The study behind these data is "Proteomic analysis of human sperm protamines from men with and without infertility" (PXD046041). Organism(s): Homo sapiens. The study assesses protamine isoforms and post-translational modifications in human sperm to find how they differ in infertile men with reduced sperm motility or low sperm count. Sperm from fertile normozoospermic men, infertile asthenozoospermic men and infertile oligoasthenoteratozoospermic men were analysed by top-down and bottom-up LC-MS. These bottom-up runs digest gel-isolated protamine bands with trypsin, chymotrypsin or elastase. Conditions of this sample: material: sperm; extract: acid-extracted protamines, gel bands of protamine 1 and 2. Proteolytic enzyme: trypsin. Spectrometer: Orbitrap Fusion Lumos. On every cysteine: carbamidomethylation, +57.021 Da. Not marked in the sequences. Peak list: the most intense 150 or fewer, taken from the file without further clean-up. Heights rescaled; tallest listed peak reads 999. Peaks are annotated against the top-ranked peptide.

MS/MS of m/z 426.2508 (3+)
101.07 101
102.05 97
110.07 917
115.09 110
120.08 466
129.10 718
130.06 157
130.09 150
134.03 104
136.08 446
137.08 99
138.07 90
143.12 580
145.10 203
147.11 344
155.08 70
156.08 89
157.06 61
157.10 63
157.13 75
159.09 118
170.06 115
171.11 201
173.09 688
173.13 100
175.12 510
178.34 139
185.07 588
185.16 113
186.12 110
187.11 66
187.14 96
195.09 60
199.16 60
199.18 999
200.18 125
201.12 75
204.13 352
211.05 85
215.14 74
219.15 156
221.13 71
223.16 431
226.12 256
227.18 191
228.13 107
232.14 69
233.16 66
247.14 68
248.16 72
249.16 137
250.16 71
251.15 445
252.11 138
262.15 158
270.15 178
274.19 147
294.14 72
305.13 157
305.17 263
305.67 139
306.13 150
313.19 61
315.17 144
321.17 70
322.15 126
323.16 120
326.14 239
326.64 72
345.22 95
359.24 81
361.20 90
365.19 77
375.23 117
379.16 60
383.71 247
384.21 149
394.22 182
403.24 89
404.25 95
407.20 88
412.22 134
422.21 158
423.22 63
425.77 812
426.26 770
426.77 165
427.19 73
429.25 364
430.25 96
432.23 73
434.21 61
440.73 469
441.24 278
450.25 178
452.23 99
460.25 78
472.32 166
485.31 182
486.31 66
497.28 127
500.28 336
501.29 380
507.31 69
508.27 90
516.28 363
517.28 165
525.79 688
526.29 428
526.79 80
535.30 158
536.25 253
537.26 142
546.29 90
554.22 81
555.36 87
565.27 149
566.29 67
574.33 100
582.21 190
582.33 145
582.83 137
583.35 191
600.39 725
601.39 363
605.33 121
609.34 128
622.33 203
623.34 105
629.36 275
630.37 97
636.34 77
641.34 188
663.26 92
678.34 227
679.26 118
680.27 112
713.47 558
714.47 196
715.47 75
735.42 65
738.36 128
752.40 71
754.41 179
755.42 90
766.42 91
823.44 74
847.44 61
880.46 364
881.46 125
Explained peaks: 147.11 = y(1), 204.13 = y(2), 429.25 = y(4), 516.28 = y(5), 629.36 = y(6), 766.42 = y(7), 383.71 = y(7)^2, 823.44 = y(8), 412.22 = y(8)^2, 880.46 = y(9), 440.73 = y(9)^2, 497.28 = y(10)^2, 525.79 = y(11)^2, 582.33 = y(12)^2, 227.18 = b(2), 129.10 = y(1)-18, 130.09 = y(1)-17, 186.12 = y(2)-18, 187.11 = y(2)-17, 315.17 = y(3)-17, 199.18 = a(2), 228.13 = int(GIG), 252.11 = int(GGH), 365.19 = int(IGGH), 101.07 = Q immonium, 110.07 = H immonium, 200.18 = a(2) 13C, 384.21 = y(7)^2 13C, 430.25 = y(4) 13C, 441.24 = y(9)^2 13C, 517.28 = y(5) 13C, 526.29 = y(11)^2 13C, 526.79 = y(11)^2 13C2, 582.83 = y(12)^2 13C, 630.37 = y(6) 13C, 881.46 = y(9) 13C
Rank 1: LLGIGGHLSPQGK (prob. 0.99)
Chemical formula: C57H97N17O16; Calculated mass: 1275.7299 Da; Error: +0.5 ppm; Backbone bonds with an ion: 11 of 12; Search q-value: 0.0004; Protein: Cadherin EGF LAG seven-pass G-type receptor 2 (CELSR2, Q9HCU4); Location: 116-128; Organism: Homo sapiens; Order not fixed by the main ion series: P10-Q11